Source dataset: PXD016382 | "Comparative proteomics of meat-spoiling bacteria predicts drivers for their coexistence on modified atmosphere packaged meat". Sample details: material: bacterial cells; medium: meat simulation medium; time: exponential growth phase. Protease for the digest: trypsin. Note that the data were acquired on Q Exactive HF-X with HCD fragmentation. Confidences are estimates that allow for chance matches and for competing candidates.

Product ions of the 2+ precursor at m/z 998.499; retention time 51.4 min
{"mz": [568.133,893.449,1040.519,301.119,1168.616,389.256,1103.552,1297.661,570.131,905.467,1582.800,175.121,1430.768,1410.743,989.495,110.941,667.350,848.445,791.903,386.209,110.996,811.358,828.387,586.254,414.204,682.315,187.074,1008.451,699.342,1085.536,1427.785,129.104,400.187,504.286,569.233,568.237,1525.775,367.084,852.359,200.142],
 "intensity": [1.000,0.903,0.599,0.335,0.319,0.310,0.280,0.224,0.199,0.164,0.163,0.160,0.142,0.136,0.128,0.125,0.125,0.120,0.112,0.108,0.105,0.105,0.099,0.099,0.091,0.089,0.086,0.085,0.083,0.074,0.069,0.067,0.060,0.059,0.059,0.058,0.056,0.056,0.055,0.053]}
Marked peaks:
| m/z | ion |
|---|---|
| 893.449 | y7 |
| 1040.519 | y8 |
| 301.119 | b3 |
| 1168.616 | y9 |
| 389.256 | y3 |
| 1103.552 | b10 |
| 1297.661 | y10 |
| 905.467 | y15(2+) |
| 1582.800 | y13 |
| 175.121 | y1 |
| 1410.743 | y11 |
| 989.495 | precursor-H2O(2+) |
| 667.350 | y5 |
| 848.445 | y14(2+) |
| 791.903 | y13(2+) |
| 386.209 | a4 |
| 811.358 | b8-NH3 |
| 828.387 | b8 |
| 586.254 | b6 |
| 414.204 | b4 |
| 682.315 | b7-NH3 |
| 187.074 | b2 |
| 699.342 | b7 |
| 1085.536 | b10-H2O |
| 400.187 | internal-NLGD |
| 504.286 | y4 |
| 569.233 | b6-NH3 |
| 1525.775 | y12 |
Sequences that fit:
1. GENLGDLEKFPEYDTLR | 99%
Modifications: none
Chemical formula: C88H134N22O31
Calculated mass: 1994.9585 Da
Intensity explained: 72%
Bonds covered: 13 of 16
Protein's organism: Brochothrix thermosphacta